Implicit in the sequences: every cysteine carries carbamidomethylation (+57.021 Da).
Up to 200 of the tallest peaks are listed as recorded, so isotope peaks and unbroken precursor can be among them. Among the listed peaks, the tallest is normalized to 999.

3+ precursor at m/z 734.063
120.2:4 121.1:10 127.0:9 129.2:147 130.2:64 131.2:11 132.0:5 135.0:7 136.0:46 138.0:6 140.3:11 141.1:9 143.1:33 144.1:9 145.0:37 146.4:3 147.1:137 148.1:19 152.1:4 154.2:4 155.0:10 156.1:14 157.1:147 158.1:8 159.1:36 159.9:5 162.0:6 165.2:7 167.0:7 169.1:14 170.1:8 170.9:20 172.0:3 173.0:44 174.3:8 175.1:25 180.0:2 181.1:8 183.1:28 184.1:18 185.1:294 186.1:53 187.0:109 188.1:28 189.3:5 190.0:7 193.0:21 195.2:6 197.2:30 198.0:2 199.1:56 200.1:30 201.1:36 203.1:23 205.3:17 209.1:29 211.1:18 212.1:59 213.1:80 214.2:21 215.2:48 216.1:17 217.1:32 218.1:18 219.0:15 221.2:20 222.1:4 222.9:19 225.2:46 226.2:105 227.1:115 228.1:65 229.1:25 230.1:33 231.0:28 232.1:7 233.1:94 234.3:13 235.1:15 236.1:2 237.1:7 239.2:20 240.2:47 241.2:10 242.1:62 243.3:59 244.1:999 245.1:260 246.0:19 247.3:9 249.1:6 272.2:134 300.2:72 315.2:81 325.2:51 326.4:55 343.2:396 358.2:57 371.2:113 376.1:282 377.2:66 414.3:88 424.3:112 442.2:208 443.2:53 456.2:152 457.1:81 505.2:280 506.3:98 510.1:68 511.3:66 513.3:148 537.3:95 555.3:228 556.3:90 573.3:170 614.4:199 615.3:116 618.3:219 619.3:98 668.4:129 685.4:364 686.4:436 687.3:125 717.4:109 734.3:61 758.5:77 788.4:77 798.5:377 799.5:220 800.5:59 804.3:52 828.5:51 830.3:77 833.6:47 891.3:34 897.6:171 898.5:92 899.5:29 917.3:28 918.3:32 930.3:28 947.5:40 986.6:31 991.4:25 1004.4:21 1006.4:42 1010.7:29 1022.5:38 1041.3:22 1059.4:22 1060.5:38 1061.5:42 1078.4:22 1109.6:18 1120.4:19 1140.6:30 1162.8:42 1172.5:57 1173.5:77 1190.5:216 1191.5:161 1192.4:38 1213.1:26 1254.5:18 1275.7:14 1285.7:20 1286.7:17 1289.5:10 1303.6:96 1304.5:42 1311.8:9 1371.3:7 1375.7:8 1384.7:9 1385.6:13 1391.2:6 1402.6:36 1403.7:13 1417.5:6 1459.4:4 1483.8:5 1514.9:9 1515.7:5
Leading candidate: LADGSELPYDELVIATGLVPK, confident, 99%
PTMs: none
Chemical formula: C100H162N22O33
Intensity explained: 51%
Bonds covered: 15 of 20
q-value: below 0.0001
Protein: FAD-dependent pyridine nucleotide-disulfide oxidoreductase (MSMEI_1381, I7G5J6)
Measured neutral mass: 2199.167 Da
Order not shown by the fragments: L1-A2, G4-E6, P8-D10
Fragment annotation: y1-H2O = 129.2; imm(Y) = 136.0; y1 = 147.1; a2 = 157.1; b2 = 185.1; y2-H2O = 226.2; y2-NH3 = 227.1; y2 = 244.1; a3 = 272.2; b3 = 300.2; y3-H2O = 325.2; y3 = 343.2; y4 = 456.2; y5 = 513.3; b6-H2O = 555.3; b6-H2O M+1 = 556.3; b6 = 573.3; y6 = 614.4; y7-NH3 or b7-H2O = 668.4; y7 = 685.4; b7 = 686.4; b7 M+1 = 687.3; y8 = 798.5; y8 M+1 = 799.5; y9 = 897.6; y9 M+1 = 898.5; y10 = 1010.7; b10 = 1061.5; b11 = 1190.5; b11 M+1 = 1191.5; b12 = 1303.6; b12 M+1 = 1304.5; b13 = 1402.6; b13 M+1 = 1403.7

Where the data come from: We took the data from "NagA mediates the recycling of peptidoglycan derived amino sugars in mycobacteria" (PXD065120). Derived from Mycolicibacterium smegmatis. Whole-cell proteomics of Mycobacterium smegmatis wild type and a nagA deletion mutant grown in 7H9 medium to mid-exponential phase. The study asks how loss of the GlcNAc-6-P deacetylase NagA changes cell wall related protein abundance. Sample conditions: material: whole cells; medium: Middlebrook 7H9; time: mid-exponential phase (OD600 0.8); genotype: nagA deletion mutant. Cleavage enzyme: trypsin. Spectra from Orbitrap Fusion. Low-resolution MS/MS; allow 0.5 m/z on fragment masses.